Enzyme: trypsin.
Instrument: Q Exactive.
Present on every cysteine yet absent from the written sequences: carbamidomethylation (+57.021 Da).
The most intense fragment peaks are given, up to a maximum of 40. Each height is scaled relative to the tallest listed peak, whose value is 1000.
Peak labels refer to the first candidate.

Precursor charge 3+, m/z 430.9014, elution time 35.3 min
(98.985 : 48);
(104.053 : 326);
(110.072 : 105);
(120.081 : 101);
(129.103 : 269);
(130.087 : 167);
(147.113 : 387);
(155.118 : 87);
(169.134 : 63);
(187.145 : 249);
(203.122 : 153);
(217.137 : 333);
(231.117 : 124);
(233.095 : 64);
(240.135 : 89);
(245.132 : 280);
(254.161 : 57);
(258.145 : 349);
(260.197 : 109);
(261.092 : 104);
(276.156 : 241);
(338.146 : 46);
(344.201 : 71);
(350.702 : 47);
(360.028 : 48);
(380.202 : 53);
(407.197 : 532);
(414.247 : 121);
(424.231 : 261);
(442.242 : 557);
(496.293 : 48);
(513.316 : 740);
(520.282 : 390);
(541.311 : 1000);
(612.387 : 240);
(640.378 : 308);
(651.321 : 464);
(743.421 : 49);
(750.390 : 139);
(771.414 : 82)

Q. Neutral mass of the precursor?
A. Multiplying (m/z − 1.00728) by 3 gives a neutral mass of 1289.682 Da.

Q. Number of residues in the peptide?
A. Peptide length = 11 residues.

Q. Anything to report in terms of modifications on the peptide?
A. Modifications to report: none.

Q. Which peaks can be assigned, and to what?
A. 147.11 y1 +K | 276.16 y2 +E | 407.20 y3 +M | 520.28 y4 +I | 651.32 y5 +M | 750.39 y6 +V | 254.16 b2 +RP | 442.24 b4 +TS | 541.31 b5 +V | 640.38 b6 +V | 771.41 b7 +M | 129.10 y1-H2O | 130.09 y1-NH3 | 258.15 y2-H2O | 424.23 b4-H2O | 414.25 a4 | 513.32 a5 | 612.39 a6 | 743.42 a7 | 203.12 internal-VM-CO | 217.14 internal-MI-CO | 231.12 internal-VM | 233.10 internal-ME-CO | 245.13 internal-MI | 261.09 internal-ME | 344.20 internal-VMI | 104.05 M immonium

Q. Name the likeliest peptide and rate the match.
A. RPTSVVMIMEK
Certainty: 99%
Other possibilities: nothing close

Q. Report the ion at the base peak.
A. That's b5 at m/z 541.311, in other words the first 5 residues (RPTSV), charge 1+.